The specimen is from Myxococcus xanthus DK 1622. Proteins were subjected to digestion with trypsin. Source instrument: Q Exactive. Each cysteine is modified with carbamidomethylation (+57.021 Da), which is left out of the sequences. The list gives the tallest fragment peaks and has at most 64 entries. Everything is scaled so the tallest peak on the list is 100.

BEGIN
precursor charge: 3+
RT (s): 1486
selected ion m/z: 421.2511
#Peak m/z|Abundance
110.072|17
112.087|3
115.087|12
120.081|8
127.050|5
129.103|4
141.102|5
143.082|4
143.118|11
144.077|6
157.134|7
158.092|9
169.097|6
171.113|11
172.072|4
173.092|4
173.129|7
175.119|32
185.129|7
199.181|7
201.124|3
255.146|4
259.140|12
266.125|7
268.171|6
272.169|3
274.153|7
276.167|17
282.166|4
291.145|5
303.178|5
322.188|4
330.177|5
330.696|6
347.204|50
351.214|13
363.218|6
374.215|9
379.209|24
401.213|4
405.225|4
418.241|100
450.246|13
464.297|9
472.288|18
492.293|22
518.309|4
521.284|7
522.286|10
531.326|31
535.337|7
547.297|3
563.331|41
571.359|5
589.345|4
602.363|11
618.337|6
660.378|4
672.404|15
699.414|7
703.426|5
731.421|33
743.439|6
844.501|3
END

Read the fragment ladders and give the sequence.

Precursor m/z = 421.2511, charge = 3+, neutral mass = 1260.731 Da.

y series read C-terminus first; origin at water plus a proton (19.018):
y1 175.119: +156.101 = R
y2 276.167: +101.048 = T
y3 347.204: +71.037 = A
y4 418.241: +71.037 = A
y5 531.326: +113.085 = L/I
y6 602.363: +71.037 = A
y7 699.414: +97.051 = P
Intact peptide (MH+) less the final y ion: 562.32 = a gap, not read here

From a start of one proton (1.007), the b ions read from the N-terminal end:
b2 171.113: +170.106 = a gap that may be A + V, or G + L/I (this step gives no order)
b4 379.209: +208.096 = a gap that may be A + H (this step gives no order)
b5 492.293: +113.084 = L/I
b6 563.331: +71.038 = A
b7 660.378: +97.047 = P
b8 731.421: +71.043 = A
b9 844.501: +113.080 = L/I

Partial sequence: {170.106}{208.096}LAPALAATR. L is written for L/I.

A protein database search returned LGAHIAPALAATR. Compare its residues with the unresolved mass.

170.106 Da is LG, whose residues add up to 170.106.
208.096 Da is AH, whose residues add up to 208.096.
Its calculated mass is 1260.730 Da, and the precursor gives 1260.731.

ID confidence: very high, 99%
Assignments:
ion	m/z
H immonium	110.072
R-NH3 immonium	112.087
int(AA-CO)	115.087
int(AP-CO)	141.102
int(AA)	143.082
a2	143.118
int(IA-CO)	157.134
y1-NH3	158.092
int(AP)	169.097
b2	171.113
int(AT)	173.092
y1	175.119
int(IA)	185.129
y2-NH3	259.140
int(GAH)	266.125
y2	276.167
b6²⁺	282.166
int(AHI)	322.188
y3-NH3	330.177
b7²⁺	330.696
y3	347.204
a4	351.214
b4	379.209
y4-NH3	401.213
y4	418.241
a5	464.297
b5	492.293
y5	531.326
a6	535.337
b6	563.331
y6	602.363
b7	660.378
y7	699.414
a8	703.426
b8	731.421
b9	844.501
Probably co-isolated: VATVSLPR/2 at m/z 421.76, with y4 472.288, y5 571.359, y6 672.404, y7 743.439